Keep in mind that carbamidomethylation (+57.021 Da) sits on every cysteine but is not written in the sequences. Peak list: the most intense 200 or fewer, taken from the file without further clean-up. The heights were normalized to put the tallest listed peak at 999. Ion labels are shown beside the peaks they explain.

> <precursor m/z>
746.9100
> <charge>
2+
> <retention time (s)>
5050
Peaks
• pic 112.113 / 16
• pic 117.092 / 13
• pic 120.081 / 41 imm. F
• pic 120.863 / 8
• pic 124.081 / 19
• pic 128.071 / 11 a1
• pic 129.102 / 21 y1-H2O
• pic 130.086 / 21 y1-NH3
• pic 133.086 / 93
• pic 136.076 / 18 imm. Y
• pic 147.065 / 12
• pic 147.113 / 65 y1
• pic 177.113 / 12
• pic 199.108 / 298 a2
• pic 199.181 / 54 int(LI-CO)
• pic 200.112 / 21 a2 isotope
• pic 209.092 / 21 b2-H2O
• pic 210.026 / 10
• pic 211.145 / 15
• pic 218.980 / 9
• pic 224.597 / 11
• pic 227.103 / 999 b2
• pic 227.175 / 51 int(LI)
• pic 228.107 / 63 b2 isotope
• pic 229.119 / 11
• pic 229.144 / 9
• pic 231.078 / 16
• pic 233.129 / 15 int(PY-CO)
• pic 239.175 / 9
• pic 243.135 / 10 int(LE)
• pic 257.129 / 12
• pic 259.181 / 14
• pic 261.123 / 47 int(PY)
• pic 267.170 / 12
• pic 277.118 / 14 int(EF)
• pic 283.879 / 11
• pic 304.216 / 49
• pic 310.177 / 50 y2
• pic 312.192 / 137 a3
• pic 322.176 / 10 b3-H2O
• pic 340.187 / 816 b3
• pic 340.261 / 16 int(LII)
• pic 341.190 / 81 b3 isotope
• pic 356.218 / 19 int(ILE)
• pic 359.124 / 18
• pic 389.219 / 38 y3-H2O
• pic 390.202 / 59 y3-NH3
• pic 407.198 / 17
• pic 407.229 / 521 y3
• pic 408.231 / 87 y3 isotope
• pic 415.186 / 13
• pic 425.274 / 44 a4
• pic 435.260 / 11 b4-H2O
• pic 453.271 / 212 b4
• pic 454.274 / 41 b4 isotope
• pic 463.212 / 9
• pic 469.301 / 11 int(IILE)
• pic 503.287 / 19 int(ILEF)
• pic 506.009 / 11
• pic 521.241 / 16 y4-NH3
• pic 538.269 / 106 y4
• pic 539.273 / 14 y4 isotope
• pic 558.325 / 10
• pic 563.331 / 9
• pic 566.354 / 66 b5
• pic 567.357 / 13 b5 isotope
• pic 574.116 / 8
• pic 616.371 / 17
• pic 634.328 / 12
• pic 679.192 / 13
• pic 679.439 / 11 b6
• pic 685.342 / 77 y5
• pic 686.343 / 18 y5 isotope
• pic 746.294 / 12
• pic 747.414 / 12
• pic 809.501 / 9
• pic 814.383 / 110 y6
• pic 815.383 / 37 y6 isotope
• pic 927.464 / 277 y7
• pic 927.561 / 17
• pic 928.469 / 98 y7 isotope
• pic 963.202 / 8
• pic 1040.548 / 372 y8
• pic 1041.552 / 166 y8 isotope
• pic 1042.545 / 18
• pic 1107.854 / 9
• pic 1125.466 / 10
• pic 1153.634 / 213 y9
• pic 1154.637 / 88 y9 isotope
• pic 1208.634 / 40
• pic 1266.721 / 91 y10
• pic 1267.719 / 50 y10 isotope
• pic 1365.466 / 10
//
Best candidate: [Delta:H(2)C(2)]-EALIILEFMPYK
ID confidence: very likely, 90%
Lower-ranked matches: n/a
PTMs: an acetaldehyde adduct on the N-terminus; Theoretical neutral mass: 1491.8047 Da; Bond coverage: 10 of 11; Taxon: Synechocystis sp.; Neutral mass: 1491.805 Da

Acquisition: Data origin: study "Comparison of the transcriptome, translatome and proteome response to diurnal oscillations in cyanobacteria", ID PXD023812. Sample origin: Synechocystis sp. PCC 6803 substr. GT-I. Sample details: strain: PCC 6803 substrain GT-I; material: cells; medium: BG-11; setting: turbidostat photobioreactor, artificial day-night light regime, 7% CO2. The sample was digested using trypsin. Spectra were recorded on Q Exactive HF using HCD fragmentation.